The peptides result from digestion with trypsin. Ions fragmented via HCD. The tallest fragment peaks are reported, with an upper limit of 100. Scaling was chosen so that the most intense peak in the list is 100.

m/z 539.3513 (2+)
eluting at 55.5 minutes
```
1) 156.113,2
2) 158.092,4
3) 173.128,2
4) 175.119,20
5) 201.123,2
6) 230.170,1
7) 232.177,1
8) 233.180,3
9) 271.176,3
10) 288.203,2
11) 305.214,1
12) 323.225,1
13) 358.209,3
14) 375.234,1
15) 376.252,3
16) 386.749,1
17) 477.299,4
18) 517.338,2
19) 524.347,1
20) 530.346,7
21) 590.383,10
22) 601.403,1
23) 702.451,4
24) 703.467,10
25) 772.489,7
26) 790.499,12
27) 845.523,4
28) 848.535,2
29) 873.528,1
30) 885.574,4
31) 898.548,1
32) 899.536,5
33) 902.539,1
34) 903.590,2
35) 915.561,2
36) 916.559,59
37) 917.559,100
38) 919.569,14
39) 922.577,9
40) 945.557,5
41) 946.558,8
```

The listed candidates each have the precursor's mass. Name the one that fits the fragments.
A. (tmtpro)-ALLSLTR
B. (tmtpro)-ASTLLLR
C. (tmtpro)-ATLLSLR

The answer is C, (tmtpro)-ATLLSLR. Matched b and y fragment ions: 4 for A, 6 for B and 11 for C.

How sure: 99%
Peaks accounted for: 175.119: y1 | 288.203: y2 | 375.234: y3 | 601.403: y5 | 702.451: y6 | 376.252: b1 | 477.299: b2 | 590.383: b3 | 703.467: b4 | 790.499: b5 | 903.590: b6 | 158.092: y1-17 | 271.176: y2-17 | 358.209: y3-17 | 772.489: b5-18 | 885.574: b6-18 | 530.346: precursor-18(2+) | 305.214: intact tag